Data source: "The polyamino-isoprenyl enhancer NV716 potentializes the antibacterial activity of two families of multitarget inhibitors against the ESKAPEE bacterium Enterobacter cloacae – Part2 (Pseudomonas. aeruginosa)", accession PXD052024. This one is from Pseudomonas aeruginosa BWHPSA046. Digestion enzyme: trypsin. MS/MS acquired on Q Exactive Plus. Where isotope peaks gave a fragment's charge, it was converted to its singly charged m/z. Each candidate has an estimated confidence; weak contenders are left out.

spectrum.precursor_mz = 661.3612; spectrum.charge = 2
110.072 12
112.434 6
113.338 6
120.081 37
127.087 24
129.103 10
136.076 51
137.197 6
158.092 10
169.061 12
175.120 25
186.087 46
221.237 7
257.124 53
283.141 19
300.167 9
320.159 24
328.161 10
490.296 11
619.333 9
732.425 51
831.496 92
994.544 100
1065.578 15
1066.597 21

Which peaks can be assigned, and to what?
| m/z | ion |
|---|---|
| 175.120 | y1 |
| 490.296 | y4 |
| 619.333 | y5 |
| 732.425 | y6 |
| 831.496 | y7 |
| 994.544 | y8 |
| 1065.578 | y9 |
| 186.087 | b2 |
| 257.124 | b3 |
| 328.161 | b4 |
| 169.061 | b2-NH3 |
| 158.092 | a2 |
| 300.167 | a4 |
| 136.076 | imm. Y |

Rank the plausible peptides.
ANAAYVLETLTR
Probability: 0.99

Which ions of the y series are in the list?
y1, y4, y5, y6, y7, y8 and y9.

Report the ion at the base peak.
m/z 994.544, ion y8, the last 8 residues (YVLETLTR), charge 1+.

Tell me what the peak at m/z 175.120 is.
The identity of the m/z 175.120 peak is y1: the last residue (R), charge 1+.